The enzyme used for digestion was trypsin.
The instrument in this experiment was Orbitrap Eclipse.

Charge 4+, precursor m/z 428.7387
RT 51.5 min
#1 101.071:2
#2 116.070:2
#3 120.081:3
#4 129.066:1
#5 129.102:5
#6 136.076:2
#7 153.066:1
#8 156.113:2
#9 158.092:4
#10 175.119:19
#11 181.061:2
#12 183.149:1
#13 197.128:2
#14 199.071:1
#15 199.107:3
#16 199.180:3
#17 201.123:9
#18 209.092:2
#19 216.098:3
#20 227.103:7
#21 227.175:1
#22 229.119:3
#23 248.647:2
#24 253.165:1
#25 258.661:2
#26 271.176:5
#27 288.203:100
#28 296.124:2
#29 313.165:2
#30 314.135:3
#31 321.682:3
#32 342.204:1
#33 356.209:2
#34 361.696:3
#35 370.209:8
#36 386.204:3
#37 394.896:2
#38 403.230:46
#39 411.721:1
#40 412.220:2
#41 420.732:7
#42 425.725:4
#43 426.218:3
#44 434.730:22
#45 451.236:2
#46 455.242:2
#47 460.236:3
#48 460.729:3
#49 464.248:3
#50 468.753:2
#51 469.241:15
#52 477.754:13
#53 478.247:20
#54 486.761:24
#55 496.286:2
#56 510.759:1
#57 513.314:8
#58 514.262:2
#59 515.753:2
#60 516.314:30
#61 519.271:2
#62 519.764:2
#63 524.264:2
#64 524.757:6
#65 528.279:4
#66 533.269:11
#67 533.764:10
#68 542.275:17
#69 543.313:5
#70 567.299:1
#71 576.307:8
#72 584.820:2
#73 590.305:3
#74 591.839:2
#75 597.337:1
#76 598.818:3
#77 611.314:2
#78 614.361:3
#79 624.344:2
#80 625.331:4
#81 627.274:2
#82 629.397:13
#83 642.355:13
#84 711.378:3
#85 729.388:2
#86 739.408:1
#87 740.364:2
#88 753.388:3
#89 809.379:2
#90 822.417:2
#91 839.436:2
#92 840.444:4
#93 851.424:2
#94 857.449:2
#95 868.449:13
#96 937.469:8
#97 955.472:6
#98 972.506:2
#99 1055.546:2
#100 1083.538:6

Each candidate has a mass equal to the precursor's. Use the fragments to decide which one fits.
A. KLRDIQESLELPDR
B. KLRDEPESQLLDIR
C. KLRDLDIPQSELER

B - KLRDEPESQLLDIR. The counts of b and y ions that match are 2 for A, 17 for B and 2 for C.

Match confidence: 99%
Marked peaks:
m/z 101.071: imm. Q
m/z 158.092: y1-NH3
m/z 175.119: y1
m/z 199.107: int EP-CO
m/z 199.180: int LL-CO
m/z 201.123: int LD-CO
m/z 209.092: int EP-H2O
m/z 216.098: int SQ
m/z 227.103: int EP
m/z 227.175: int LL
m/z 229.119: int LD
m/z 248.647: b4-NH3 2+
m/z 258.661: y4 2+
m/z 271.176: y2-NH3
m/z 288.203: y2
m/z 296.124: int PES-H2O
m/z 313.165: b5-NH3 2+
m/z 314.135: int PES
m/z 321.682: b5 2+
m/z 342.204: int LLD
m/z 361.696: b6-NH3 2+
m/z 370.209: b6 2+
m/z 386.204: y3-NH3
m/z 403.230: y3
m/z 425.725: b7-H2O 2+
m/z 426.218: b7-NH3 2+
m/z 434.730: b7 2+
m/z 469.241: b8-H2O 2+
m/z 478.247: b8 2+
m/z 496.286: b4-NH3
m/z 513.314: b4
m/z 514.262: int LRDE
m/z 516.314: y4
m/z 533.269: b9-H2O 2+
m/z 533.764: b9-NH3 2+
m/z 542.275: b9 2+
m/z 590.305: b10-NH3 2+
m/z 598.818: b10 2+
m/z 614.361: a5
m/z 624.344: b5-H2O
m/z 625.331: b5-NH3
m/z 629.397: y5
m/z 642.355: b5
m/z 739.408: b6
m/z 851.424: b7-NH3
m/z 868.449: b7
m/z 937.469: b8-H2O
m/z 1055.546: a9
m/z 1083.538: b9